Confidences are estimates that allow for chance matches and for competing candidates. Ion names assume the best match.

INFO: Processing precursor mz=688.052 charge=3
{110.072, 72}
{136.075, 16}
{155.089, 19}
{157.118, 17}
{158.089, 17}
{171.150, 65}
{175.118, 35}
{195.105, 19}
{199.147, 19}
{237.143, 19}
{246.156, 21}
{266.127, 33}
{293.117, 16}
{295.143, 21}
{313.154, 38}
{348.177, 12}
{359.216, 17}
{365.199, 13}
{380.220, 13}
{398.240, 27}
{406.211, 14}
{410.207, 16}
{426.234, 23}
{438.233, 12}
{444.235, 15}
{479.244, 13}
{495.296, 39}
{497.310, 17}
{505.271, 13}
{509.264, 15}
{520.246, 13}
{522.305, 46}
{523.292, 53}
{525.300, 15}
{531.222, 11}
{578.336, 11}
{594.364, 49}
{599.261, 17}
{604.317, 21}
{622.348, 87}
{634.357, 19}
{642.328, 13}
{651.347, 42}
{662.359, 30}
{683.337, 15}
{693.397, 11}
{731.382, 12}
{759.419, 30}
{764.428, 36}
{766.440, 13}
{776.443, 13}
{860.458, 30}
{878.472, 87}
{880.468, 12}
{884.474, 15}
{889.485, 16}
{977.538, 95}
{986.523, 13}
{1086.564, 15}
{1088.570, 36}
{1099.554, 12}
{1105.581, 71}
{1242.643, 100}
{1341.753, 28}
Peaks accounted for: 1242.643 y10, 977.538 y8, 878.472 y7, 110.072 Imm-H, 1105.581 y9, 171.150 a2, 522.305 y4, 651.347 y5, 1088.570 y9-NH3, 764.428 y6, 175.118 y1, 662.359 y11-H2O 2+, 860.458 y7-H2O, 1341.753 y11, 426.234 internal PGTGI, 246.156 y2, 199.147 b2, 136.075 Imm-Y, 525.300 internal PGTGIV, 505.271 y4-NH3
Possible identities: {"VVPPGTGIVHQVNIEYLAR": "99%"}
Modifications: none | Calculated mass: 2061.1371 Da | Explained intensity: 50% | Backbone bonds with an ion: 11 of 18 | Protein match: Aconitate hydratase A (acn, Q8NQ98) | Protein's organism: Corynebacterium glutamicum | Measured neutral mass: 2061.134 Da | Stretches of unproven order: P3-I8, Y16-L17

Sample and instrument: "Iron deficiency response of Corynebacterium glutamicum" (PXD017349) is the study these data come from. Material from Corynebacterium glutamicum ATCC 13032 was analysed. Experimental condition: strain: ATCC 13032; genotype: wild type; material: cells; medium: glucose minimal medium; time: late exponential phase; treatment: regular iron; dose: 36 µM iron. Protease used: trypsin. Instrument used: TripleTOF 6600.